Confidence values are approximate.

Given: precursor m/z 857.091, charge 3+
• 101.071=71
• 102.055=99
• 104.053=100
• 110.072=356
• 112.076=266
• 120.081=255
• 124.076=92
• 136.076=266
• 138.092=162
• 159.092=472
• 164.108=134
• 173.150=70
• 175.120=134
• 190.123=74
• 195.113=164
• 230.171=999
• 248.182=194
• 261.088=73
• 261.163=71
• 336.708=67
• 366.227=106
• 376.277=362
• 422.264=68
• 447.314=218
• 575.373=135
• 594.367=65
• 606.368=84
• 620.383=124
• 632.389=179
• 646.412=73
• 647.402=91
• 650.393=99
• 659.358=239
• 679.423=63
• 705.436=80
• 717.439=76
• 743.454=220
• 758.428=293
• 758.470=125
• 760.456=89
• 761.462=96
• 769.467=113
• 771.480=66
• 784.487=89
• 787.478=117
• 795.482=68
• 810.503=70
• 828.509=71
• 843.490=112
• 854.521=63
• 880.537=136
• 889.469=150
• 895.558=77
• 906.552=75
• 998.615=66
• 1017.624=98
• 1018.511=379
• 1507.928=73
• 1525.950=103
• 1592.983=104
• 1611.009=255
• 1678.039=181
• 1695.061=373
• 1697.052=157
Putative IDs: {"[TMT6plex]-SVNEVMEWMNNVM[Oxidation]NAQAK[TMT6plex]": "70%", "[TMT6plex]-SVNEVMEWM[Oxidation]NNVMNAQAK[TMT6plex]": "30%"}
Positional isomers that this scan does not fully resolve.
Protein match: Heat shock protein 105 kDa (HSPH1, Q92598)
Residues: 754-771
Organism: Homo sapiens
Observed mass: 2568.251 Da
Fragment ions under the best match:
| m/z | ion |
|---|---|
| 376.277 | y1 |
| 447.314 | y2 |
| 575.373 | y3 |
| 646.412 | y4 |
| 760.456 | y5 |
| 659.358 | b4 |
| 758.428 | b5 |
| 889.469 | b6 |
| 1018.511 | b7 |
| 843.490 | y6-CH4SO |
| 101.071 | immonium Q |
| 102.055 | immonium E |
| 104.053 | immonium M |
| 159.092 | immonium W |
| 230.171 | cleaved tag |

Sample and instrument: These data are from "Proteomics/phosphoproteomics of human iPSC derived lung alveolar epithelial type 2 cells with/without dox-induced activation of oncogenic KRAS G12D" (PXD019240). Biological source: Homo sapiens. Recorded for this sample: strain: iPSC line with NKX2-1 GFP and SFTPC tdTomato reporters; material: iPSC-derived alveolar epithelial type 2 cells; genotype: doxycycline-inducible KRAS G12D in AAVS1; extract: whole proteome; tmt mix: doxycycline vs vehicle. The protease used was trypsin. Which instrument? Q Exactive HF-X. Where isotope peaks gave a fragment's charge, it was converted to its singly charged m/z.